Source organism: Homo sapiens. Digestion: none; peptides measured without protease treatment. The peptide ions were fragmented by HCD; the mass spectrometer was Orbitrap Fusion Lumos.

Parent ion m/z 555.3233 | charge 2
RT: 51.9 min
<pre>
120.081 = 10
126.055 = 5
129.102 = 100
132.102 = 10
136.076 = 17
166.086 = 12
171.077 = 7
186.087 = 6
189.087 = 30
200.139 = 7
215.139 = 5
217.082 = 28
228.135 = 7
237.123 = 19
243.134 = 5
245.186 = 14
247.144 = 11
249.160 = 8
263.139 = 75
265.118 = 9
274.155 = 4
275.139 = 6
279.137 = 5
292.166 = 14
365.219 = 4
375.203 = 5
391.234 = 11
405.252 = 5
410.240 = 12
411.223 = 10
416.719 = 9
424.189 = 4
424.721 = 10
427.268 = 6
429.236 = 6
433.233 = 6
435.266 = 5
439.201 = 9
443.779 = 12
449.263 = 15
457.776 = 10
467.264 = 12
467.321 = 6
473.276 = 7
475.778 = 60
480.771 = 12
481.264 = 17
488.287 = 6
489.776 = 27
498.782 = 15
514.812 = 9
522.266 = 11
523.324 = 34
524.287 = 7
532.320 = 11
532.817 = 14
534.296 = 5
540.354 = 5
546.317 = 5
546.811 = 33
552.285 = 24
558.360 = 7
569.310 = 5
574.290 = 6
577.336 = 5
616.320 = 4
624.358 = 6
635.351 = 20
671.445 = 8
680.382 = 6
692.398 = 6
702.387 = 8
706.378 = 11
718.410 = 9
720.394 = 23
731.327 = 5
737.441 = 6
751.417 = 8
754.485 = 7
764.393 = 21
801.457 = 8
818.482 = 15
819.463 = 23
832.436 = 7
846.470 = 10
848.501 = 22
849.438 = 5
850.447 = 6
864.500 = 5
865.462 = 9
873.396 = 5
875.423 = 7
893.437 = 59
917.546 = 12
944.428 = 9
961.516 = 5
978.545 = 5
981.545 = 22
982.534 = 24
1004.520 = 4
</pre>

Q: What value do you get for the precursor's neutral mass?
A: 1108.632 Da, i.e. (m/z − 1.00728) × 2.

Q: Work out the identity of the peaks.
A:
y1 +I	132.10
y2 +L	245.19
y5 +KAN	558.36
y6 +L	671.45
y7 +M(+15.99)	818.48
y8 +Y	981.55
b2 +KY	292.17
b3 +M(+15.99)	439.20
b4 +L	552.29
b5 +K	680.38
b6 +A	751.42
b7 +N	865.46
b7++	433.23
b8 +L	978.55
b8++	489.78
y7-CH4SO	754.49
y7-NH3	801.46
y8-CH4SO	917.55
b2-H2O	274.16
b2-NH3	275.14
b3-CH4SO	375.20
b4-CH4SO	488.29
b7-NH3++	424.72
b8-NH3	961.52
b8-H2O++	480.77
b8-NH3++	481.26
a4	524.29
precursor-CH4SO++	523.32
precursor-H2O++	546.32
precursor-NH3++	546.81
YM(+15.99)L internal	424.19
LKAN internal	427.27
immonium Y	136.08

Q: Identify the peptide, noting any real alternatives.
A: KYM(+15.99)LKANLI
Match probability: 0.99
Looks chimeric with: SEEEIREAF/2 at m/z 555.26, with y1 166.09, b2 217.08, y2 237.12, y4 522.27, y5 635.35, y6 764.39, b7 873.40, y7 893.44, b8 944.43